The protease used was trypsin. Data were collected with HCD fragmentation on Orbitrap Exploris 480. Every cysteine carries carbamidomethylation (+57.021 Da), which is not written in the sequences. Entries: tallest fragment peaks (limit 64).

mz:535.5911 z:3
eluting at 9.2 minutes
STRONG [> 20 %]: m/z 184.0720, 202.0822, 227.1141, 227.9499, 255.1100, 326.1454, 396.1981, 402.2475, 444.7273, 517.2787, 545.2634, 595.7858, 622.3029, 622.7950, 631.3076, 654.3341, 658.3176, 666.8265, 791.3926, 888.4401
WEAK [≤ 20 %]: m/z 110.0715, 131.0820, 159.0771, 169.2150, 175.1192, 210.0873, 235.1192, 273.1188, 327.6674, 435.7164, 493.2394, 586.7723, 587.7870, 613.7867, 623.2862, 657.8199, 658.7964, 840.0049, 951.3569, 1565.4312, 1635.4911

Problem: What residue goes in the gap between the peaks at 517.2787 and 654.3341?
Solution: The distance between the peaks is 137.0554, which fits the residue mass of histidine (H), 137.0589.

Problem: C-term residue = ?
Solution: R, that is, arginine.

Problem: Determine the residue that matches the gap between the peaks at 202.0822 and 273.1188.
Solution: The two peaks differ by 71.0366; this matches alanine (A), residue mass 71.0371.

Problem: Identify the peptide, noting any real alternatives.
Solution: GGSAAATSNPHHDNIR (confidence 0.99)

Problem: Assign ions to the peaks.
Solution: 175.1192 [y1] | 402.2475 [y3] | 517.2787 [y4] | 654.3341 [y5] | 327.6674 [y5++] | 791.3926 [y6] | 396.1981 [y6++] | 888.4401 [y7] | 444.7273 [y7++] | 545.2634 [y9++] | 595.7858 [y10++] | 631.3076 [y11++] | 666.8265 [y12++] | 202.0822 [b3] | 273.1188 [b4] | 435.7164 [y7-H2O++] | 493.2394 [y8-NH3++] | 586.7723 [y10-H2O++] | 622.3029 [y11-H2O++] | 622.7950 [y11-NH3++] | 657.8199 [y12-H2O++] | 658.3176 [y12-NH3++] | 184.0720 [b3-H2O] | 255.1100 [b4-H2O] | 326.1454 [b5-H2O] | 131.0820 [int. SA-CO] | 159.0771 [int. SA] | 235.1192 [int. PH] | 110.0715 [H immonium]